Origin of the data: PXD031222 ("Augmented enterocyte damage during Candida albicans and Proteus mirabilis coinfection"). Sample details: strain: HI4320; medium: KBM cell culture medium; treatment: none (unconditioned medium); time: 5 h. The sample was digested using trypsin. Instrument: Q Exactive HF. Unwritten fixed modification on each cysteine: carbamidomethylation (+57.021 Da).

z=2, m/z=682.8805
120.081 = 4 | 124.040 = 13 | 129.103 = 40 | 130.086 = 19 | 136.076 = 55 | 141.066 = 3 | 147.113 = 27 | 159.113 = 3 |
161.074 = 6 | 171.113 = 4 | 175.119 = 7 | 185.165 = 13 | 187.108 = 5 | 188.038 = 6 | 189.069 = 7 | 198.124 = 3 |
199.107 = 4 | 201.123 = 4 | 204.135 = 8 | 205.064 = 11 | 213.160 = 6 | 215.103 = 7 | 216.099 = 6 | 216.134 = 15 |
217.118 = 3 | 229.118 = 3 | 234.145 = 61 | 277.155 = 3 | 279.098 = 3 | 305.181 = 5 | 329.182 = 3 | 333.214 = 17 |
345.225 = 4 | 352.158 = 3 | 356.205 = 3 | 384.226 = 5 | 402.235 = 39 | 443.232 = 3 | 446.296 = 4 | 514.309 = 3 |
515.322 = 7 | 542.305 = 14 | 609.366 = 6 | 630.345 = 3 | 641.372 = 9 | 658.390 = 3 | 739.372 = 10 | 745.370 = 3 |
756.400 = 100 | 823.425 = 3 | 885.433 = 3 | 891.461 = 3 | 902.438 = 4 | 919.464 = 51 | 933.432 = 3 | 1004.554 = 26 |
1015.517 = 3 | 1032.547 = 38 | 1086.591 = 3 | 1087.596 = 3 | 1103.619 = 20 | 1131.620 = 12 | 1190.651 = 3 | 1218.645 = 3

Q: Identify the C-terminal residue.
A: Lysine [K].

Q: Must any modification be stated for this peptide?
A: The answer is no.

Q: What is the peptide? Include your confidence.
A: RAQSVVDYLVSK
Assignment confidence: high

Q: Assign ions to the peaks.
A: 129.103 = y1-H2O, 130.086 = y1-NH3, 136.076 = Y immonium, 147.113 = y1, 159.113 = int(SV-CO), 185.165 = int(LV-CO), 187.108 = int(SV), 213.160 = int(LV), 215.103 = int(VD), 216.099 = int(QS), 216.134 = y2-H2O, 217.118 = y2-NH3, 234.145 = y2, 277.155 = int(YL), 279.098 = int(DY), 333.214 = y3, 356.205 = b3, 443.232 = b4, 446.296 = y4, 514.309 = a5, 542.305 = b5, 609.366 = y5, 641.372 = b6, 739.372 = b7-NH3, 756.400 = b7, 902.438 = b8-NH3, 919.464 = b8, 1004.554 = a9, 1015.517 = b9-NH3, 1032.547 = b9, 1103.619 = a10, 1131.620 = b10, 1190.651 = y11-H2O, 1218.645 = b11

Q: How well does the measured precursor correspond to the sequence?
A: Theory gives m/z 682.8803; the error is then +0.4 ppm.

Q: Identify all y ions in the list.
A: y1, y2, y3, y4 and y5.

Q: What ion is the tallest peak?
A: At m/z 756.400 the ion is b7, which denotes the first 7 residues (RAQSVVD), charge 1+.